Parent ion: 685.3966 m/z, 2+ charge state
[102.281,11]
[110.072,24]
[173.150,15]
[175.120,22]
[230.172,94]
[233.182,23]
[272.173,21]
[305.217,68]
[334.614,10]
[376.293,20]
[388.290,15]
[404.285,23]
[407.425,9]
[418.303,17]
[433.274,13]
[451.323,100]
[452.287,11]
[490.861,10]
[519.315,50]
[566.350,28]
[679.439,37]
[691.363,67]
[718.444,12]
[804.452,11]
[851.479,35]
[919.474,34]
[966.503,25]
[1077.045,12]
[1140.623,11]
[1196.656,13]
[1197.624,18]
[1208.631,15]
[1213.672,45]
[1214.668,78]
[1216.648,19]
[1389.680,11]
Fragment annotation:
y1+ 451.32
y2+ 566.35
y3+ 679.44
y5+ 851.48
y6+ 966.50
b1+ 404.29
b2+ 519.32
b4+ 691.36
b5+ 804.45
b6+ 919.47
a1+ 376.29
cleaved tag 305.22
Top candidate: [TMTpro]-VDGDIDK[TMTpro] [high]
PTMs: a TMTpro tag on the N-terminus and a TMTpro tag on K7
Precursor mass error: +3.0 ppm
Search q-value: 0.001
From protein: Receptor-type tyrosine-protein phosphatase N2 (Ptprn2, P80560)
Position in protein: 229-235
Protein's organism: Mus musculus
Precursor neutral mass: 1368.779 Da

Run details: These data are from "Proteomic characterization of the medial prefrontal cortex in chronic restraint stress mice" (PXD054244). Taxon: Mus musculus. Sample details: material: medial prefrontal cortex. Proteins were proteolysed with trypsin. The measurements were made on Orbitrap Fusion Lumos.